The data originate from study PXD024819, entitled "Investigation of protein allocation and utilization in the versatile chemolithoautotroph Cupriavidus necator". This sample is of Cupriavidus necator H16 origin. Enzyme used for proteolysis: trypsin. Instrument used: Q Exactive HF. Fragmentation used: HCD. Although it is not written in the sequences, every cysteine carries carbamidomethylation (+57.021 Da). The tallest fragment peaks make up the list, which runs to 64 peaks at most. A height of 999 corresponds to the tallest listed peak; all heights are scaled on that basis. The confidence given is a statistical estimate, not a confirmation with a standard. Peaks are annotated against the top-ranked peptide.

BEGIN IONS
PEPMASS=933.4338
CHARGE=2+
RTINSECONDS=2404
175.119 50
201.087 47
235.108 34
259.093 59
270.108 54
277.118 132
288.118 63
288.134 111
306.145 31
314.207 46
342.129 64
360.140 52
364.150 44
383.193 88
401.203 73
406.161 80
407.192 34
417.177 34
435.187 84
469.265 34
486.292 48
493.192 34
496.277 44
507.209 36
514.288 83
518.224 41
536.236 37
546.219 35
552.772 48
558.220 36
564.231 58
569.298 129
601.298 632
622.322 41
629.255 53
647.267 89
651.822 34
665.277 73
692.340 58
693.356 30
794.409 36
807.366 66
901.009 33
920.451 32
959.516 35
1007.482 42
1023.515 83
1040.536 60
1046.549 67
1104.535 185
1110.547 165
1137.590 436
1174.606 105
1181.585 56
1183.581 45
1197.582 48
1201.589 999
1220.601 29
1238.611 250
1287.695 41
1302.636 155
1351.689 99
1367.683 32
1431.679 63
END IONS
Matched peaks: 175.119: y1, 692.340: y5, 807.366: y6, 920.451: y7, 1007.482: y8, 1104.535: y9, 552.772: y9++, 1201.589: y10, 601.298: y10++, 1302.636: y11, 651.822: y11++, 1431.679: y12, 306.145: b3, 435.187: b4, 564.231: b5, 665.277: b6, 1040.536: y9-CH4SO, 1137.590: y10-CH4SO, 1183.581: y10-H2O, 569.298: y10-CH4SO++, 1367.683: y12-CH4SO, 288.134: b3-H2O, 417.177: b4-H2O, 546.219: b5-H2O, 647.267: b6-H2O, 407.192: a4, 536.236: a5, 235.108: int. SF, 259.093: int. EE, 277.118: int. FE, 342.129: int. EET-H2O, 360.140: int. EET, 364.150: int. SFE, 383.193: int. TPPS, 406.161: int. FEE, 493.192: int. SFEE, 507.209: int. FEET, 518.224: int. EM[Oxidation]QL
Assignment: ASFEETPPSLDEM[Oxidation]QLR
Confidence: 99%
Chemical formula: C79H124N20O30S; Cleavages seen: 10 of 15; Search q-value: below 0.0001; Taxon: Cupriavidus necator; Measured neutral mass: 1864.853 Da